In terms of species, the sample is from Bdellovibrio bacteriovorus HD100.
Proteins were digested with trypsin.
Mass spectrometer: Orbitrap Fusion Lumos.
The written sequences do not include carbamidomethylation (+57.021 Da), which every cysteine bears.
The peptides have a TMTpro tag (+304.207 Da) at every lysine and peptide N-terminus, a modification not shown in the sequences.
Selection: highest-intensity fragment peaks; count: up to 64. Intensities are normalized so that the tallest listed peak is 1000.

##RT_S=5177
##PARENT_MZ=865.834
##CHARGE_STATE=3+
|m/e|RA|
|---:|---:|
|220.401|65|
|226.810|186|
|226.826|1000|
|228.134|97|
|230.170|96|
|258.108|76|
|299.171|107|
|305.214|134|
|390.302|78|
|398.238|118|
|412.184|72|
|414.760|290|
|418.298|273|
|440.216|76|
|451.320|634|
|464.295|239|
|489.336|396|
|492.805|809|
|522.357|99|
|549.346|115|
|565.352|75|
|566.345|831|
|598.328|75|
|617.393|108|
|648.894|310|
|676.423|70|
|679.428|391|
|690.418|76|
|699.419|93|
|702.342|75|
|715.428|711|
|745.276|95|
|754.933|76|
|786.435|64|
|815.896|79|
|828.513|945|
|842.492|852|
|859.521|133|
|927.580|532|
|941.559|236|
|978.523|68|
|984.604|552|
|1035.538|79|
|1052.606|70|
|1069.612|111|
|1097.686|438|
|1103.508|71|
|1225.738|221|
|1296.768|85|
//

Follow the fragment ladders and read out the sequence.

The precursor has m/z 865.834 and charge 3+, which gives a neutral mass of 2594.480 Da.

y series, C-terminal residue first, counted from water plus a proton (19.018):
y1 451.320: +432.302 = K(+304.21)
y2 566.345: +115.025 = D
y3 679.428: +113.083 = L/I
y4 842.492: +163.064 = Y
y5 941.559: +99.067 = V
y6 1069.612: +128.053 = Q
The whole peptide (MH+) lies 1525.88 above the last y ion, matching a stretch that the mass alone does not identify

b series, reading in from the N-terminus, initial value a proton (1.007):
b1 418.298: +417.291 = L/I with the terminal +304.21
b2 489.336: +71.038 = A
b4 715.428: +226.092 = tentatively E + P, order unknown
b5 828.513: +113.085 = L/I
b6 927.580: +99.067 = V
b7 984.604: +57.024 = G
b8 1097.686: +113.082 = L/I
b9 1225.738: +128.052 = Q

Given the precursor mass, the b ion at 1225.738 and the y ion at 1069.612 break bonds that are 301.14 apart: a stretch that the mass alone does not identify

Partial sequence: LA<gap 226.092>LVGLQ<gap 301.14>QVYLDK. I and L are not distinguished.

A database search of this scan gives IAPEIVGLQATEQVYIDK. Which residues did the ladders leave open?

PE weighs 226.095, for the gap of 226.092.
ATE weighs 301.127, for the gap of 301.14.
The whole peptide comes to 2594.482 Da, against 2594.480 measured.

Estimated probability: 0.99
Assigned peaks: y1 at 451.320, y2 at 566.345, y3 at 679.428, y4 at 842.492, y5 at 941.559, y6 at 1069.612, b1 at 418.298, b2 at 489.336, b4 at 715.428, b5 at 828.513, b6 at 927.580, b7 at 984.604, b8 at 1097.686, b9 at 1225.738, a1 at 390.302, internal QV at 228.134, internal EQ at 258.108, internal GLQ at 299.171, internal VGLQ at 398.238, tag ion at 305.214